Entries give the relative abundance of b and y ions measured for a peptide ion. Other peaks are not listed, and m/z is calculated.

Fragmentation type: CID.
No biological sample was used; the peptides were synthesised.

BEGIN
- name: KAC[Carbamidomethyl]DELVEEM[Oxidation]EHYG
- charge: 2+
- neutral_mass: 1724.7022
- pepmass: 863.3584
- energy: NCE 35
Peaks
360.170(24) [b3] 376.162(113) [y3] 408.700(10) [b7++]
473.221(10) [b8++] 475.197(246) [b4] 505.200(52) [y8++]
505.204(52) [y4] 537.742(6) [b9++] 604.240(84) [b5]
611.260(15) [b10++] 626.264(16) [y10++] 652.240(139) [y5]
675.781(10) [b11++] 683.777(16) [y11++] 717.324(232) [b6]
744.311(999) [b12++] 781.282(289) [y6] 799.311(286) [y13++]
816.392(567) [b7] 825.842(909) [b13++] 910.325(509) [y7]
945.435(320) [b8] 1009.393(314) [y8] 1074.477(193) [b9]
1122.477(189) [y9] 1221.513(98) [b10] 1251.520(258) [y10]
1350.555(246) [b11] 1366.547(76) [y11] 1487.614(29) [b12]
1526.577(66) [y12] 1597.615(109) [y13]
END

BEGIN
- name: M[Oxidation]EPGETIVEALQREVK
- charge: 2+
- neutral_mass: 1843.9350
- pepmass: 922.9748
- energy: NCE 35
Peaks
277.085(7) [b2] 374.138(4) [b3] 375.224(37) [y3]
431.159(7) [b4] 531.325(45) [y4] 536.311(5) [y9++]
560.202(24) [b5] 592.854(8) [y10++] 643.377(31) [y11++]
659.383(49) [y5] 661.250(29) [b6] 707.899(33) [y12++]
735.867(10) [b13++] 736.409(30) [y13++] 772.468(67) [y6]
774.334(38) [b7] 784.936(999) [y14++] 800.388(50) [b14++]
843.505(179) [y7] 849.457(103) [y15++] 849.922(103) [b15++]
873.402(64) [b8] 972.547(130) [y8] 1002.445(48) [b9]
1071.616(154) [y9] 1073.482(24) [b10] 1184.700(61) [y10]
1186.566(23) [b11] 1285.747(114) [y11] 1314.625(11) [b12]
1414.790(14) [y12] 1470.726(16) [b13] 1471.812(16) [y13]
1568.864(84) [y14] 1599.768(49) [b14] 1697.907(3) [y15]
1698.837(23) [b15]
END

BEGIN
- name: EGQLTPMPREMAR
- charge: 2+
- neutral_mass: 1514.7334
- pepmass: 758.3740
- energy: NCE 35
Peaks
246.156(18) [y2] 315.130(55) [b3] 377.197(137) [y3]
380.200(45) [y6++] 428.214(82) [b4] 494.247(171) [y8++]
506.239(85) [y4] 529.262(72) [b5] 544.771(68) [y9++]
570.279(66) [b10++] 601.313(82) [y10++] 626.314(34) [b6]
635.800(36) [b11++] 662.340(46) [y5] 665.342(370) [y11++]
671.318(92) [b12++] 693.853(999) [y12++] 759.393(3) [y6]
890.434(10) [y7] 987.486(166) [y8] 1010.509(25) [b9]
1088.534(18) [y9] 1139.551(87) [b10] 1201.618(39) [y10]
1270.592(23) [b11] 1329.677(4) [y11] 1341.629(94) [b12]
1386.698(3) [y12]
END